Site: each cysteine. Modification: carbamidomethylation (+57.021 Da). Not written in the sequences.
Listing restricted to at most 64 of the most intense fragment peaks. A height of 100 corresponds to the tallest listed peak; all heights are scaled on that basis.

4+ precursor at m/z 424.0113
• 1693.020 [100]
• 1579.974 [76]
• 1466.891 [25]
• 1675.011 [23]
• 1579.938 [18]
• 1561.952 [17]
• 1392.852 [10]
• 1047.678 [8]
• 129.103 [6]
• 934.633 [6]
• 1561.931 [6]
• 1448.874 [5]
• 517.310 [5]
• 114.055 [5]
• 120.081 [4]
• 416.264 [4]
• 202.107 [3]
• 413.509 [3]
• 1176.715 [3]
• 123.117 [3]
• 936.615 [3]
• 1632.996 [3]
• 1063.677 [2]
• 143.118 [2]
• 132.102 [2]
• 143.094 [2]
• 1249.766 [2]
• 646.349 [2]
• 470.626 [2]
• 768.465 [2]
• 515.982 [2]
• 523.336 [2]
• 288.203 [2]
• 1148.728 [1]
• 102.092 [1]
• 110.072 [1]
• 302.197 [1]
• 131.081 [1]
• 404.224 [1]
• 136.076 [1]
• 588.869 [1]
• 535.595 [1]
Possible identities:
1) [Acetyl]-AGLPRRIIKETQRL, 0.99
Elemental formula: C74H133N25O20 | Calculated monoisotopic mass: 1692.0159 Da | Precursor mass error: +0.1 ppm | Explained intensity: 66% | Bond coverage: 7 of 13 | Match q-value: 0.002 | Source protein: Ubiquitin-conjugating enzyme E2 N (Ube2n, P61089) | Protein positions: 2-15 | Residues the ladder does not order: G2-L3, P4-K9
Peaks accounted for: 1693.020 (p), 1579.974 (y13), 1561.952 (y13-H2O), 1392.852 (y11-NH3), 1047.678 (b9), 1561.931 (b13), 517.310 (y4), 114.055 (b1), 416.264 (y3), 1176.715 (b10), 132.102 (y1), 646.349 (y5), 470.626 (y11³⁺), 288.203 (y2), 1148.728 (a10), 588.869 (b10²⁺)

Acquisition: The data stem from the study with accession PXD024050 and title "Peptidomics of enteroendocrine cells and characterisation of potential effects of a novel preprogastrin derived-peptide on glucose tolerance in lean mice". Sample species: Mus musculus. Measurement was carried out with no protease digestion. MS used: Q Exactive.